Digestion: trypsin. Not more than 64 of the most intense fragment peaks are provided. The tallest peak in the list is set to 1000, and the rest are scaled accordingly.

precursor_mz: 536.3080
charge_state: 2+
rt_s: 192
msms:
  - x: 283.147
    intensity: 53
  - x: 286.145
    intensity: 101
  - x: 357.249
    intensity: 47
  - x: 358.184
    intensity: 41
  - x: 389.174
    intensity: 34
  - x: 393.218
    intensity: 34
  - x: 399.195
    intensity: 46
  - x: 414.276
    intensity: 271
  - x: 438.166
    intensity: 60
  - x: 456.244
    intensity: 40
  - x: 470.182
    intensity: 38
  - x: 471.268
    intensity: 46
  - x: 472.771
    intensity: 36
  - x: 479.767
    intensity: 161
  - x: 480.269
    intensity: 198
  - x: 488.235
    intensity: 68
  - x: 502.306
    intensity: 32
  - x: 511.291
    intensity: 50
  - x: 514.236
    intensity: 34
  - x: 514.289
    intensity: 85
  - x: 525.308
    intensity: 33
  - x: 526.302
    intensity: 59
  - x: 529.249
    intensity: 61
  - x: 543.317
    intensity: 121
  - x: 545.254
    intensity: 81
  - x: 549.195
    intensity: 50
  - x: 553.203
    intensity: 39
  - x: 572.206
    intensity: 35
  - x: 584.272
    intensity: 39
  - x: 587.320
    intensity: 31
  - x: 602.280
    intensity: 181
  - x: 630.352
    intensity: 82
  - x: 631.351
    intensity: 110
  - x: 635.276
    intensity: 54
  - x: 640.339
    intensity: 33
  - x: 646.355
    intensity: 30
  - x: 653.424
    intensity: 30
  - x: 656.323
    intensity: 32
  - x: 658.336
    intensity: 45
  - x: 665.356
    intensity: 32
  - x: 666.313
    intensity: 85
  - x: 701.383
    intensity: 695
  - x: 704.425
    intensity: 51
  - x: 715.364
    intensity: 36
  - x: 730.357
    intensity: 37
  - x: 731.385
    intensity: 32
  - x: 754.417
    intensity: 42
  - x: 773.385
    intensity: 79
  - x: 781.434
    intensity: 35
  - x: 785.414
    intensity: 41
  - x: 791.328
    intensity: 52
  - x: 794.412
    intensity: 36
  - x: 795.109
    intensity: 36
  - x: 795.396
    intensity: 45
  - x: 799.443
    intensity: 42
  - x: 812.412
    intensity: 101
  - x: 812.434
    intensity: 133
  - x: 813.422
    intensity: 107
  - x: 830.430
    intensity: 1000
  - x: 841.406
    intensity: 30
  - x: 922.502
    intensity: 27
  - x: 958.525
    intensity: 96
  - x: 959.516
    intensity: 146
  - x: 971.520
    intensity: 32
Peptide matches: {"IKEASEGPLK": 0.99}
Theoretical neutral mass: 1070.5972 Da | Precursor mass error: +4.0 ppm | Species: Plasmodium berghei | Neutral mass: 1070.601 Da
Peak assignments: 357.249 is y3, 414.276 is y4, 543.317 is y5, 630.352 is y6, 701.383 is y7, 830.430 is y8, 958.525 is y9, 479.767 is y9(2+), 658.336 is b6, 715.364 is b7, 358.184 is b7(2+), 812.412 is b8, 525.308 is y5-H2O, 511.291 is b5-H2O, 640.339 is b6-H2O, 794.412 is b8-H2O, 795.396 is b8-NH3